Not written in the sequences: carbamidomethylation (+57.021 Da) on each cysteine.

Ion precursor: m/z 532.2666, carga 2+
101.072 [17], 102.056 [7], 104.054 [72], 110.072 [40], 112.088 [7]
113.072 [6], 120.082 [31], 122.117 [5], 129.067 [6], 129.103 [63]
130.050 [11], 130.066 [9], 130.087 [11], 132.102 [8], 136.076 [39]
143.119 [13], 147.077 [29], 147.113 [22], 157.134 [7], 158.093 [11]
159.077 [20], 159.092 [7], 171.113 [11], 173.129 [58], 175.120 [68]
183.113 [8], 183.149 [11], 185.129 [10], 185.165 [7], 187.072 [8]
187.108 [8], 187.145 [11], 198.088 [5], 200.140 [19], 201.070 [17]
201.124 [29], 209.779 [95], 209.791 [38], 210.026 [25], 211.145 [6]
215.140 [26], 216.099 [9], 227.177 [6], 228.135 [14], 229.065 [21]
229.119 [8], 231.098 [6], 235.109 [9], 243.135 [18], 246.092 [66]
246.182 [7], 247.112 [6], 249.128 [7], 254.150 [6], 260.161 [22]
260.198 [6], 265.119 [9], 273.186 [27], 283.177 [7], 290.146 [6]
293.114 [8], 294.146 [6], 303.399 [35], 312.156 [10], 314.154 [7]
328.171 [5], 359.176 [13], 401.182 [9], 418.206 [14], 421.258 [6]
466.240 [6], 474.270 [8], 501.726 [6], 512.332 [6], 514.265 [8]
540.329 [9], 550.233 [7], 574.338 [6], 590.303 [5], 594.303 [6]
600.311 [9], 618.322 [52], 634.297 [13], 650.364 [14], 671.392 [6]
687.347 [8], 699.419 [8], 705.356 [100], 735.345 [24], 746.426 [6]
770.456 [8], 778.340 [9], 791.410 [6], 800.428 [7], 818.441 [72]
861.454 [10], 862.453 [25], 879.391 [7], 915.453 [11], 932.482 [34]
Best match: MNLSSIQDR
Certainty: 0.99
Close rivals: none found
PTMs: none; Theoretical neutral mass: 1062.5128 Da; Precursor mass error: +5.5 ppm; Intensity explained: 34%; Protein: ADP-ribosylation factor-like protein 8 (Arl8, Q9VHV5); Observed mass: 1062.519 Da
Marked peaks:
imm. Q 101.072
imm. M 104.054
imm. R-NH3 112.088
y1-NH3 158.093
y1 175.120
b2-NH3 229.065
b2 246.092
y2 290.146
b3 359.176
y3-NH3 401.182
y3 418.206
y4-NH3 514.265
y5-H2O 600.311
y5 618.322
y6-H2O 687.347
y6 705.356
y7-H2O 800.428
y7 818.441
y8-NH3 915.453
y8 932.482

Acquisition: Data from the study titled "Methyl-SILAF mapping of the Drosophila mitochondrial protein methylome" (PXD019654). Source organism: Drosophila melanogaster. The sample was digested using trypsin. Fragmentation: HCD.